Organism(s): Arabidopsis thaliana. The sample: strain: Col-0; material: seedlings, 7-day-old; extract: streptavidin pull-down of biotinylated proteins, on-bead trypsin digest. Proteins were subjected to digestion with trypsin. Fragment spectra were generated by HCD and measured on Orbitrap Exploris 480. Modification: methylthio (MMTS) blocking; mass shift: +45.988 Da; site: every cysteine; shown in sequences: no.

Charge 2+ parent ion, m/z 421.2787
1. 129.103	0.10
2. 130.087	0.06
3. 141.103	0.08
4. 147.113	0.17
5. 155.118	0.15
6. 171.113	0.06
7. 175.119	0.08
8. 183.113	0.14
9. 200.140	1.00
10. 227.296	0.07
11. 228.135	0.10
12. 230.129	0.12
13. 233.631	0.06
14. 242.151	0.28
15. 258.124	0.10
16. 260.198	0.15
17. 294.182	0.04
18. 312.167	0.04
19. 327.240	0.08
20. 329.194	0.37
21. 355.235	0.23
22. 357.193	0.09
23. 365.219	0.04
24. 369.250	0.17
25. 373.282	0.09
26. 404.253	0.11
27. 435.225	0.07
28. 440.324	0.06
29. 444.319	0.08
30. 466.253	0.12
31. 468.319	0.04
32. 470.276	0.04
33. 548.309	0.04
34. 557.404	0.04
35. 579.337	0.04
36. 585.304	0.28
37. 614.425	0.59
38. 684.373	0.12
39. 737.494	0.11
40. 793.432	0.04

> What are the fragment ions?
147.113 [y1 +K] | 260.198 [y2 +L] | 373.282 [y3 +L] | 444.319 [y4 +A] | 557.404 [y5 +L] | 614.425 [y6 +G] | 228.135 [b2 +NI] | 129.103 [y1-H2O] | 130.087 [y1-NH3] | 200.140 [a2] | 171.113 [int. IG] | 242.151 [int. GLA] | 355.235 [int. IGLA]

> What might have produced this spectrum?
{"NIGLALLK": "99%"}

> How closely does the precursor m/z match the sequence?
Calculated m/z 421.2789 implies an error of -0.5 ppm.